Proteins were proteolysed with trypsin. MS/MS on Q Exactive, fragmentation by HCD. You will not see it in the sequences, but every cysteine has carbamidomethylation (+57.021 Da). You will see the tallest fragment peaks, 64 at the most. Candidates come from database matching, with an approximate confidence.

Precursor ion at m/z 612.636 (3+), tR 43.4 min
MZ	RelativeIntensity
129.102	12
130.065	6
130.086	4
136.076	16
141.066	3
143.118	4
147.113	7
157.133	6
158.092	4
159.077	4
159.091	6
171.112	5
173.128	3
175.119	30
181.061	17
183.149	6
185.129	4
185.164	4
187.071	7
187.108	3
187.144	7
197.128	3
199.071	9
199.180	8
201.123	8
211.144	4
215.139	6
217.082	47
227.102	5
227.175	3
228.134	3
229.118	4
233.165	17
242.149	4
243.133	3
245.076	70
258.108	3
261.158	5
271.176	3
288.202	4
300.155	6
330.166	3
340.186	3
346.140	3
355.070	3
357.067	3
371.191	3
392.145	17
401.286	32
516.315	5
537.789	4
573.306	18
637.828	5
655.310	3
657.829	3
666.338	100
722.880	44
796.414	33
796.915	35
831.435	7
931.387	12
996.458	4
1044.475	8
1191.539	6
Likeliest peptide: DEFIGEASRWEDLIR
Probability correct: 0.99
Mods: none; Elemental formula: C81H122N22O27; Intensity explained: 76%; Backbone bonds with an ion: 12 of 14; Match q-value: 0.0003
Interpreted peaks: internal AS-18 (141.07), internal IG-28 (143.12), y1-17 (158.09), internal AS (159.08), immonium W (159.09), internal IG (171.11), y1 (175.12), internal GE (187.07), internal LI-28 (199.18), internal DL-28 (201.12), a2 (217.08), internal LI (227.18), internal DL (229.12), internal FI-28 (233.17), b2 (245.08), internal GEA (258.11), internal FI (261.16), y2-17 (271.18), y2 (288.20), internal IGE (300.16), internal IGEA (371.19), b3 (392.15), y3 (401.29), y4 (516.32), y8^2 (537.79), y9^2 (573.31), y10^2 (637.83), y11-17^2 (657.83), y11^2 (666.34), y12^2 (722.88), y13^2 (796.41), y13^2 M+1 (796.92), y6 (831.44), b10 (1191.54)